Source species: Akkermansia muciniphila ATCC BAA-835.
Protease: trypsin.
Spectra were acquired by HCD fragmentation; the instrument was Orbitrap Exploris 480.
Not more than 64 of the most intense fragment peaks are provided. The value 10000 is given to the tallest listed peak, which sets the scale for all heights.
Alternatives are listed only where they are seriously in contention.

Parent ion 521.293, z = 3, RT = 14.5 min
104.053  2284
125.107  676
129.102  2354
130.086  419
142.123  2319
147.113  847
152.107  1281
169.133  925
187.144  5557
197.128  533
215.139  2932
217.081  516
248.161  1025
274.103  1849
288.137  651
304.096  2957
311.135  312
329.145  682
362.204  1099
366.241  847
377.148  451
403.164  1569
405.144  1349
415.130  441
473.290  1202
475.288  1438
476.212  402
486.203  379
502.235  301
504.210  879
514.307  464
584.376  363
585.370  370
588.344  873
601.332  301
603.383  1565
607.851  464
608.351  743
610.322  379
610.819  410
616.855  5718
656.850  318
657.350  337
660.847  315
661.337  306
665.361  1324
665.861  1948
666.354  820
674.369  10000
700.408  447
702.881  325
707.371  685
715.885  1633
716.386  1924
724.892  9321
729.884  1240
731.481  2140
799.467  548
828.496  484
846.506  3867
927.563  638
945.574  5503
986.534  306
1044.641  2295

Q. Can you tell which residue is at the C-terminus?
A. K, that is, lysine.

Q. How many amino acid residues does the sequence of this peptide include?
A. 14 amino acid residues.

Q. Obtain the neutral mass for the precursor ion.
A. 1560.857 Da [(m/z − 1.00728) × 3].

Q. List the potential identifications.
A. LTDGMVVDKKLNTK
ID confidence: very high, 99%

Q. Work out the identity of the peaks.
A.
104.05,Imm-M
129.10,y1-H2O
130.09,y1-NH3
147.11,y1
187.14,a2
197.13,b2-H2O
215.14,b2
217.08,internal-TD
248.16,y2
274.10,internal-TDG
288.14,internal-GMV
304.10,internal-DGM
362.20,y3
366.24,y6^2+
403.16,internal-DGMV
405.14,internal-TDGM
473.29,y8^2+
475.29,y4
514.31,y9-NH3^2+
585.37,y5-H2O
588.34,y10^2+
603.38,y5
607.85,y11-H2O^2+
616.86,y11^2+
665.36,y12-H2O^2+
665.86,y12-NH3^2+
674.37,y12^2+
715.89,y13-H2O^2+
716.39,y13-NH3^2+
724.89,y13^2+
731.48,y6
828.50,y7-H2O
846.51,y7
927.56,y8-H2O
945.57,y8
1044.64,y9

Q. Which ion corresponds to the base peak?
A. That peak, m/z 674.369, is y12^2+: the last 12 residues (DGMVVDKKLNTK), charge 2+.